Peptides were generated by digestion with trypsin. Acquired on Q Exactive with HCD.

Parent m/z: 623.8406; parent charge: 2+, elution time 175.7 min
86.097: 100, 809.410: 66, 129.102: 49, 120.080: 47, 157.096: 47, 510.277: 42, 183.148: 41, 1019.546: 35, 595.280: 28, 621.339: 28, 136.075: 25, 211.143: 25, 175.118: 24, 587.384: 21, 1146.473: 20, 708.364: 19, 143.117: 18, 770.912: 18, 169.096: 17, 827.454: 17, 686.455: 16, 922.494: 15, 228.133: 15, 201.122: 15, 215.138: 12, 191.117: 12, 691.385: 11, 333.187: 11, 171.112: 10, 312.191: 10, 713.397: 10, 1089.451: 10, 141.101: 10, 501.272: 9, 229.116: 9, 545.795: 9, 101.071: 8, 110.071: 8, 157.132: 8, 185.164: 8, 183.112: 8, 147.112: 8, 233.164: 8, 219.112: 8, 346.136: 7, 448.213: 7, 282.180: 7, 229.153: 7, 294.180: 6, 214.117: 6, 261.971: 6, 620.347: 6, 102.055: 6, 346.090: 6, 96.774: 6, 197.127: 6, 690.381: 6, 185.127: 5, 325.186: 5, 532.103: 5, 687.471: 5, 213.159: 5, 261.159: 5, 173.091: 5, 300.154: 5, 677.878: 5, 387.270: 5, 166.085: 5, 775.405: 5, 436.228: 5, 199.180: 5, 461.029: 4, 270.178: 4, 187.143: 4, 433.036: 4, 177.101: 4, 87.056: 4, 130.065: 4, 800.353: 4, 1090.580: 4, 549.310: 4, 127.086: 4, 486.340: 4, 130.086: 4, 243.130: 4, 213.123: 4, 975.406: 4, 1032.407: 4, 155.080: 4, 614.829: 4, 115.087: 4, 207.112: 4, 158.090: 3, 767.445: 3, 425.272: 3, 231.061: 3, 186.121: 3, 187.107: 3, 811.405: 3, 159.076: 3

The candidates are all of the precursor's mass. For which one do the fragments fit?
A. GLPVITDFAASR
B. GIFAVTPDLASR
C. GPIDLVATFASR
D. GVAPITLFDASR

Answer: D
Looking at matched b and y ions, we get 3 for A, 3 for B, 3 for C and 14 for D.

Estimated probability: 99%
Identified fragments: 175.12 (y1 +R), 333.19 (y3 +AS), 448.21 (y4 +D), 595.28 (y5 +F), 708.36 (y6 +L), 809.41 (y7 +T), 922.49 (y8 +I), 1019.55 (y9 +P), 510.28 (y9++), 1090.58 (y10 +A), 545.80 (y10++), 157.10 (b2 +GV), 228.13 (b3 +A), 325.19 (b4 +P), 158.09 (y1-NH3), 501.27 (y9-H2O++), 129.10 (a2), 614.83 (parent-H2O++), 141.10 (AP-CO internal), 143.12 (VA-CO internal), 159.08 (AS internal), 169.10 (AP internal), 171.11 (VA internal), 183.15 (PI-CO internal), 187.14 (IT-CO internal), 197.13 (IT-H2O internal), 211.14 (PI internal), 215.14 (IT internal), 233.16 (LF-CO internal), 261.16 (LF internal), 282.18 (API internal), 294.18 (PIT-H2O internal), 312.19 (PIT internal), 425.27 (PITL internal), 86.10 (imm L/I), 120.08 (imm F)